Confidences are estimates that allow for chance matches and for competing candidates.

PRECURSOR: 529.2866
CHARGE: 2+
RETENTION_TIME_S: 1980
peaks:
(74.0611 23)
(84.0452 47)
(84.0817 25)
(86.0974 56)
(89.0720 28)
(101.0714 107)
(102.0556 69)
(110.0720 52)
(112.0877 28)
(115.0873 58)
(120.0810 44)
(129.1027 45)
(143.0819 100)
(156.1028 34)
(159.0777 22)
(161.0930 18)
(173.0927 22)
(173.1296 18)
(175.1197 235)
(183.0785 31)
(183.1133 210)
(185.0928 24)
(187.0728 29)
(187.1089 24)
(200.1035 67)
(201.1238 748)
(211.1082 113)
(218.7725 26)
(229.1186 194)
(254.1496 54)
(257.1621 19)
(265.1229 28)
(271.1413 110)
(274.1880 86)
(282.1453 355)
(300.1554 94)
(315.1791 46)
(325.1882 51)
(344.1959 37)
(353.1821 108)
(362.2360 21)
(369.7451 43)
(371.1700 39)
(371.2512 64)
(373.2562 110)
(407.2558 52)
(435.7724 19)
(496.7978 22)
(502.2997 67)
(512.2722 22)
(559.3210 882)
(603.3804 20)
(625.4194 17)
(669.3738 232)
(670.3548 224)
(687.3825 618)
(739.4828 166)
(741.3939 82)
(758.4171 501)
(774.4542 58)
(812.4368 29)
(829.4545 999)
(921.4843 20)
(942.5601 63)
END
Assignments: 175.1197: y1, 274.1880: y2, 373.2562: y3, 502.2997: y4, 559.3210: y5, 687.3825: y6, 344.1959: y6^2, 758.4171: y7, 829.4545: y8, 229.1186: b2, 300.1554: b3, 257.1621: y2-NH3, 669.3738: y6-H2O, 670.3548: y6-NH3, 741.3939: y7-NH3, 211.1082: b2-H2O, 282.1453: b3-H2O, 353.1821: b4-H2O, 102.0556: a1, 201.1238: a2, 115.0873: internal AA-CO, 143.0819: internal AA, 159.0777: internal GE-CO, 187.0728: internal GE, 200.1035: internal AQ, 271.1413: internal AAQ, 84.0452: immonium E-H2O, 101.0714: immonium Q, 112.0877: immonium R-NH3
Proposed peptides:
1. EVAAQGEVVR	very strong
Elemental formula: C44H76N14O16; Calculated monoisotopic mass: 1056.5564 Da; Precursor error: +2.1 ppm; Matched intensity: 81%; Cleavages seen: 8 of 9; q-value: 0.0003; Residues the ladder does not order: E1-V2

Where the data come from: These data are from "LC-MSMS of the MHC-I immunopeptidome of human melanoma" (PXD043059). Species: Homo sapiens. Enzyme: none (no digestion step). Measured on orbitrap.